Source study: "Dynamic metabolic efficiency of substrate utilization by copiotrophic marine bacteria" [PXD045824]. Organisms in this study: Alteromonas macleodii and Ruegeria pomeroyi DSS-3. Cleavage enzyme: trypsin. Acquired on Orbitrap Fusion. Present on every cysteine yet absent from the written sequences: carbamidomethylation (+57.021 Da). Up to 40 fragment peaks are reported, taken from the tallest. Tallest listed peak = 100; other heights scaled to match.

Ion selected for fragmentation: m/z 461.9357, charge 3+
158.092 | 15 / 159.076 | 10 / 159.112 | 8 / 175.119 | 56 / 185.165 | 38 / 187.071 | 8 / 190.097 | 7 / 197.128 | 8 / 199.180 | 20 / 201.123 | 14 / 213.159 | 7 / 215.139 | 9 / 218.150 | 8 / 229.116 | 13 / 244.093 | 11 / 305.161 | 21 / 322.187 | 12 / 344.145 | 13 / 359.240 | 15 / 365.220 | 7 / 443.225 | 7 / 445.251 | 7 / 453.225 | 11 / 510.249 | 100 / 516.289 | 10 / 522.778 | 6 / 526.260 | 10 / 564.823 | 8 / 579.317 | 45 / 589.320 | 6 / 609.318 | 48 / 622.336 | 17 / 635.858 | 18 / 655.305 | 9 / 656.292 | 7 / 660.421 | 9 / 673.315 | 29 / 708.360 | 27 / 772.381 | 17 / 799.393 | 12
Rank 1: LLLERGDIDIAR (prob. 90%)
Molecular formula: C60H106N18O19 | Theoretical neutral mass: 1382.7882 Da | Error: -2.1 ppm | Source protein: Peptide/opine/nickel uptake family ABC transporter, periplasmic substrate-binding protein (SPO1543, Q5LT71) | Order not fixed by the main ion series: E4-D9, I10-A11
Peak labels:
175.119  y1
359.240  y3
522.778  y9(2+)
579.317  y10(2+)
635.858  y11(2+)
158.092  y1-NH3
199.180  a2
344.145  int DID
Further peaks fit a co-eluting peptide: KNEATEVVGMFR/3 at m/z 460.90, with y2 322.187, b4 443.225, y3 453.225, y4 510.249, y5 609.318, b6 673.315, b7 772.381